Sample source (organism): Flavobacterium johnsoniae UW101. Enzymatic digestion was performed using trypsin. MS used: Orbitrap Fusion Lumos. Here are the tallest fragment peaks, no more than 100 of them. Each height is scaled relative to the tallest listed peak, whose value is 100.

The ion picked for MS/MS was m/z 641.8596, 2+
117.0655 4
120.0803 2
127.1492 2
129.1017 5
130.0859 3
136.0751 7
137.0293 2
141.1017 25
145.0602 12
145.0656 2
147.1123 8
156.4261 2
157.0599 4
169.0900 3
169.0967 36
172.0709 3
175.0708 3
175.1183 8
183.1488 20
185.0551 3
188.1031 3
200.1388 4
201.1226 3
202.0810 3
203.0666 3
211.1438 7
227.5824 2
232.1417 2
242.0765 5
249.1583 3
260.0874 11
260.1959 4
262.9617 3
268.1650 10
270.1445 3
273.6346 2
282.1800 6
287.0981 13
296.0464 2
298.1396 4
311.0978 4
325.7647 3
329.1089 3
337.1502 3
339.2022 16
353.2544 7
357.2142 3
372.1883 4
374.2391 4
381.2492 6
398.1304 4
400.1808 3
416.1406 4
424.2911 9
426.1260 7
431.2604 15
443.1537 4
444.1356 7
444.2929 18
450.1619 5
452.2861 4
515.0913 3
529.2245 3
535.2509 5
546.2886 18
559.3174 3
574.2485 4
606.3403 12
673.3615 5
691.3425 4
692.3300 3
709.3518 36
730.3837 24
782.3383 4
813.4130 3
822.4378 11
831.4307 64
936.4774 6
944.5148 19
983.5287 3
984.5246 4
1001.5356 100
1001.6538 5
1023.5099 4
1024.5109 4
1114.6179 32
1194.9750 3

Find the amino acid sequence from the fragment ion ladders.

With m/z 641.8596 and charge 2+, the precursor has a neutral mass of 1281.705 Da.

Reading from the C-terminal end, the y series starts at water plus a proton (19.018):
y1 175.1183: +156.1005 = R
y(n) 444.2929: +269.1746 = a gap that may be L/I + R (this step gives no order)
y(n) 559.3174: +115.0245 = D
y(n) 673.3615: +114.0441 = N
y(n) 730.3837: +57.0222 = G
y(n) 831.4307: +101.0470 = T
y(n) 944.5148: +113.0841 = L/I
y(n) 1001.5356: +57.0208 = G
y(n) 1114.6179: +113.0823 = L/I
From the last y ion to the intact peptide (MH+): 168.09 = a gap that may be A + P (this step gives no order)

b ladder, read from the N-terminal end, beginning with a proton (1.007):
b2 169.0967: +168.0894 = a gap that may be A + P (this step gives no order)
b3 282.1800: +113.0833 = L/I
b4 339.2022: +57.0222 = G
b5 452.2861: +113.0839 = L/I

What the steps support is (168.0894 Da)LGLTGND(269.1746 Da)R; they leave the rest open. I and L are not distinguished.

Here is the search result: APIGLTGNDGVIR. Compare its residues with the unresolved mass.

The gap of 168.0894 is AP, calculated 168.090.
The gap of 269.1746 is GVI, calculated 269.174.
Calculated mass 1281.704 Da; observed 1281.705 Da.

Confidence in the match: 99%
Identified fragments:
141.10  a2
169.10  b2
172.07  int. GN
175.12  y1
183.15  int. PI-28
211.14  int. PI
268.17  int. PIG
282.18  b3
287.10  int. GND
339.20  b4
381.25  int. PIGL
424.29  a5
444.29  y4
452.29  b5
559.32  y5
606.34  y12^2
673.36  y6
730.38  y7
813.41  y8-18
831.43  y8
944.51  y9
983.53  y10-18
984.52  y10-18 iso1
1001.54  y10
1114.62  y11